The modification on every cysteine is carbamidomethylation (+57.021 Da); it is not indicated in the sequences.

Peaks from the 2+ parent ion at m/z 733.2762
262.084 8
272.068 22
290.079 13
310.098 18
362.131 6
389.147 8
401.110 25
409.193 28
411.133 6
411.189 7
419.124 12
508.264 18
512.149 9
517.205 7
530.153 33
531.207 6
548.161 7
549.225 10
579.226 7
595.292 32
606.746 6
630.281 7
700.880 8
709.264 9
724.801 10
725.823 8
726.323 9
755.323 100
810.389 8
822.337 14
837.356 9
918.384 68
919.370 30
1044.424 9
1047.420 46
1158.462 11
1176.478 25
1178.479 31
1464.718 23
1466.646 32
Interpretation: ECEEYCSVMMK (0.99)
Monoisotopic mass: 1464.5393 Da
Precursor mass error: -1.0 ppm
Observed mass: 1464.538 Da
Residues whose order the peaks leave open: E1-C2, M9-K11
Peaks accounted for:
  262.084 a2
  272.068 b2-18
  290.079 b2
  401.110 b3-18
  409.193 y3
  411.133 internal-YCS
  419.124 b3
  508.264 y4
  530.153 b4-18
  548.161 b4
  595.292 y5
  755.323 y6
  918.384 y7
  1047.420 y8
  1158.462 y9-18
  1176.478 y9

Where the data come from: Protease for the digest: trypsin. These spectra were measured on timsTOF Pro.